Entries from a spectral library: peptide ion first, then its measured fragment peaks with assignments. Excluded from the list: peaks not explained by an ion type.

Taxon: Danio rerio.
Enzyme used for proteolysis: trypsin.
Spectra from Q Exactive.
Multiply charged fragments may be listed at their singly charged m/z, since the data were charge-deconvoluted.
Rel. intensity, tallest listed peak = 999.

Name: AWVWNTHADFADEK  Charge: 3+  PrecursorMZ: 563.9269
102.06	85	imm. E
110.07	404	imm. H
120.08	520	imm. F
129.10	370	y1-H2O
130.09	278	y1-NH3
147.11	327	y1
159.09	452	imm. W
187.09	999	y3-H2O 2+
209.10	31	internal HA
216.10	30	internal NT
230.13	735	a2
258.12	808	b2
258.15	218	y2-H2O
276.16	365	y2
286.16	208	internal WV
301.13	65	internal WN
391.18	45	y3
400.20	28	internal VWN
462.22	46	y4
609.29	123	y5
658.28	52	y11-H2O 2+
724.31	172	y6
795.35	251	y7
932.41	317	y8
1033.46	233	y9
1129.49	97	y10-H2O
1147.50	362	y10
1316.55	204	y11-NH3
1333.58	383	y11
1432.65	385	y12
P(correct): 98%

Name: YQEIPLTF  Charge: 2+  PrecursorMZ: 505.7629
101.07	43	imm. Q
102.06	62	imm. E
120.08	999	imm. F
136.08	503	imm. Y
166.09	484	y1
183.15	107	internal IP-CO
187.14	29	internal LT-CO
197.13	29	internal LT-H2O
211.14	111	internal IP
215.14	55	internal LT
249.12	59	y2-H2O
258.11	60	internal QE
267.13	277	y2
275.10	59	b2-NH3
292.13	293	b2
294.18	48	internal PLT-H2O
312.19	95	internal PLT
353.18	20	internal QEI-H2O
362.21	27	y3-H2O
371.19	44	internal QEI
404.15	26	b3-NH3
421.17	340	b3
459.26	127	y4-H2O
477.27	31	y4
534.25	111	b4
631.31	72	b5
744.39	15	b6
P(correct): 99%

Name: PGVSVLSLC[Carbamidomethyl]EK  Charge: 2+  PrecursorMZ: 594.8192
102.06	145	imm. E
127.09	175	a2
129.10	428	y1-H2O
130.09	137	y1-NH3
147.11	353	y1
155.08	999	b2
226.15	99	a3
254.15	295	b3
323.17	169	b4-H2O
341.18	107	b4
436.19	160	y3
549.27	88	y4
636.30	345	y5
749.39	355	y6
848.45	78	y7
935.48	423	y8
1091.57	261	y10
P(correct): 99%

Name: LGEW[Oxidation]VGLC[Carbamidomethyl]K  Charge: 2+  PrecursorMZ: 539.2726
102.06	288	imm. E
129.10	178	y1-H2O
130.09	167	y1-NH3
133.04	125	imm. C(cam)
143.12	309	a2
147.11	243	y1
159.09	40	imm. W
171.11	511	b2
289.13	63	y2-H2O
300.16	213	b3
307.14	715	y2
331.14	69	internal GLC[Carbamidomethyl]
389.14	155	internal GEW[Oxidation]
389.70	51	y6 2+
420.23	100	y3
477.25	999	y4
576.32	649	y5
778.39	304	y6
964.45	992	y8
P(correct): 90%